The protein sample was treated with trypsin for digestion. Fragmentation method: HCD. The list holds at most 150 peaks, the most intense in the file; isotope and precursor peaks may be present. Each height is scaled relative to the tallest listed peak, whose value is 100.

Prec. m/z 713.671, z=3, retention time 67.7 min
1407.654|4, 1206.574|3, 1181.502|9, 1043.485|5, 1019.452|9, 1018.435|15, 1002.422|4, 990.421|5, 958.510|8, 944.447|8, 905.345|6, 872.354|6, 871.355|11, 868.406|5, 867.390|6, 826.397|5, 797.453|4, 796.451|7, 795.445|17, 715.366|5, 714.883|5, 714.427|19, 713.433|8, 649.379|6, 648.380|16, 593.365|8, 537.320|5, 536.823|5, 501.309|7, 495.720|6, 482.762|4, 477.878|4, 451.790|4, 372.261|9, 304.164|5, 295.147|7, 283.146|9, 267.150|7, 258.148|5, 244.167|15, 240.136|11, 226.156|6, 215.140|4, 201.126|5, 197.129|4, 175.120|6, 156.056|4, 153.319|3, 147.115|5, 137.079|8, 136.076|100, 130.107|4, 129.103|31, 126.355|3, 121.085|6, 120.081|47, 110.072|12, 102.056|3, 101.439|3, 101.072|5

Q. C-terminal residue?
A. The residue is lysine (K).

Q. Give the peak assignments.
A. 102.056 -> imm E, 110.072 -> imm H, 120.081 -> imm F, 121.085 -> imm F iso1, 129.103 -> y(1)-18, 130.107 -> y(1)-18 iso1, 136.076 -> imm Y, 137.079 -> imm Y iso1, 147.115 -> y(1), 226.156 -> y(2)-18, 240.136 -> int EK-18, 244.167 -> y(2), 258.148 -> int EK, 267.150 -> int FF-28, 295.147 -> int FF, 372.261 -> y(3), 501.309 -> y(4), 648.380 -> y(5), 649.379 -> y(5) iso1, 795.445 -> y(6), 796.451 -> y(6) iso1, 797.453 -> y(6) iso2, 871.355 -> b(7), 872.354 -> b(7) iso1, 958.510 -> y(7), 1018.435 -> b(8), 1181.502 -> b(9)

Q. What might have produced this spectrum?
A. INDFHDEFYYFFEKPK (0.99)

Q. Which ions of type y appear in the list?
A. y1, y2, y3, y4, y5, y6 and y7.

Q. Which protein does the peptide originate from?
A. Glutamate--tRNA ligase, mitochondrial (MSE1, P48525), residues 420 to 435.

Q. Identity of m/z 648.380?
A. You are looking at y(5) at m/z 648.380, which corresponds to the last 5 residues (FEKPK), charge 1+.